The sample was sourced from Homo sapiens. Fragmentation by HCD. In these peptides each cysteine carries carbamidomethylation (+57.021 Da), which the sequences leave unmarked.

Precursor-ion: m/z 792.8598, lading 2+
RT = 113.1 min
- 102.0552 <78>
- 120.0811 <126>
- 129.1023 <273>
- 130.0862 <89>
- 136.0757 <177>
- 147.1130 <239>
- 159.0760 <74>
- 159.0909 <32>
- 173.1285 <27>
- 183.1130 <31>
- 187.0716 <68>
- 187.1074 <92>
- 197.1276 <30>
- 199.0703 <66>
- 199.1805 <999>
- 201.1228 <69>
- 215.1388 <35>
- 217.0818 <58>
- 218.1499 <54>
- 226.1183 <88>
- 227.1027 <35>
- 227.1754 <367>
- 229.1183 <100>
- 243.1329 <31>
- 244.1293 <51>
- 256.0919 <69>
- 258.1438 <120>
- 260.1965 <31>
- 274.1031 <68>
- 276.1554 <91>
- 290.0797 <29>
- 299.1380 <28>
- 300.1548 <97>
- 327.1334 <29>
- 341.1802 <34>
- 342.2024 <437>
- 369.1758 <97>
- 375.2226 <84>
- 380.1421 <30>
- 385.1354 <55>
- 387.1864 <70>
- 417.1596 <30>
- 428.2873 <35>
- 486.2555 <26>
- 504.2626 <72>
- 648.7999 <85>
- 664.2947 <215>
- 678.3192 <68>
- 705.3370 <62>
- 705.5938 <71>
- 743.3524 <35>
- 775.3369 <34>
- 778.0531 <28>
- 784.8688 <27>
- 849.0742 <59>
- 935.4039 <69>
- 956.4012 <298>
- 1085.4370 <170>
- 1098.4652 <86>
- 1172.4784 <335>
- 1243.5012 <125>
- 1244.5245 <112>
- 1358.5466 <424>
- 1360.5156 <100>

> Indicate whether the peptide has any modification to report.
Negative.

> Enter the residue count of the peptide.
13 residues.

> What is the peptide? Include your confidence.
LLDASEYECEVEK
Confidence: very strong

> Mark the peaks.
102.0552 = E immonium, 129.1023 = y1-H2O, 130.0862 = y1-NH3, 136.0757 = Y immonium, 147.1130 = y1, 159.0760 = AS internal, 187.0716 = DA internal, 199.0703 = SE-H2O internal, 199.1805 = a2, 201.1228 = LD-CO internal, 217.0818 = SE internal, 227.1754 = b2, 229.1183 = LD internal, 256.0919 = DAS-H2O internal, 258.1438 = y2-H2O, 274.1031 = DAS internal, 276.1554 = y2, 290.0797 = EC internal, 300.1548 = LDA internal, 342.2024 = b3, 375.2226 = y3, 380.1421 = SEY internal, 387.1864 = LDAS internal, 486.2555 = y4-H2O, 504.2626 = y4, 664.2947 = y5, 775.3369 = y6-H2O, 956.4012 = y7, 1085.4370 = y8, 1172.4784 = y9, 1243.5012 = y10, 1358.5466 = y11